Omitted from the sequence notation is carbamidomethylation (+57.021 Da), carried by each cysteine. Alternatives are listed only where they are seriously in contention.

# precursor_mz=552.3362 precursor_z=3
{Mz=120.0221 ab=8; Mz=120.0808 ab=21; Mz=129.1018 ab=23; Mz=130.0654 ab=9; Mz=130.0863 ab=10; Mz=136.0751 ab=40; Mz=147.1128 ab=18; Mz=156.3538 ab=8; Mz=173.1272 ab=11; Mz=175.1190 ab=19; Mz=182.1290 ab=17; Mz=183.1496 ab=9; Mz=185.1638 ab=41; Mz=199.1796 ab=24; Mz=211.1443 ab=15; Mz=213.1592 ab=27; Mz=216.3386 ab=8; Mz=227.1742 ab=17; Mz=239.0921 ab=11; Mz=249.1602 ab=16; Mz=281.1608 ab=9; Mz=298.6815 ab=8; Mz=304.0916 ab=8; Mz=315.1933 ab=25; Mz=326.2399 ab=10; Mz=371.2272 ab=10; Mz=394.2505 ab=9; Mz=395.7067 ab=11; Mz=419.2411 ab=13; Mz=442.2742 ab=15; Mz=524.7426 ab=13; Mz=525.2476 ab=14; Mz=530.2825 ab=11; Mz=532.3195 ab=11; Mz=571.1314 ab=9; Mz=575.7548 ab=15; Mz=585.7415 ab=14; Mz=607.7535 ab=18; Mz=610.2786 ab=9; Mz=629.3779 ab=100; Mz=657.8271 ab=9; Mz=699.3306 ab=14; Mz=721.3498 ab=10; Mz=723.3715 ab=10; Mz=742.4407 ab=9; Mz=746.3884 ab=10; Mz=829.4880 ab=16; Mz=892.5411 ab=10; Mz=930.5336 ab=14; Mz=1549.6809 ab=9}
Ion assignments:
175.1190  y1 +R
419.2411  y3 +IM
532.3195  y4 +L
629.3779  y5 +P
315.1933  y5 2+
829.4880  y7 +SL
930.5336  y8 +T
227.1742  b2 +IL
199.1796  a2
371.2272  int(LKE)
Proposed peptide: ILKEQITSLPLIMR
P(correct): 0.99
Next best: nothing close
Modifications: none
Formula: C75H135N19O20S
Backbone bonds with an ion: 7 of 13
Taxon: Bacillus atrophaeus
Precursor neutral mass: 1653.987 Da
Residues the ladder does not order: K3-I6, S8-L9, I12-M13

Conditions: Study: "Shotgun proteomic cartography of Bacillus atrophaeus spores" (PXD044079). Species sampled: Bacillus atrophaeus ATCC 9372. Sample conditions: strain: ATCC 9372; material: spores; extract: SDS-PAGE single band, trypsin digest. The proteins had been digested by trypsin. Tandem mass spectra were obtained on Q Exactive HF.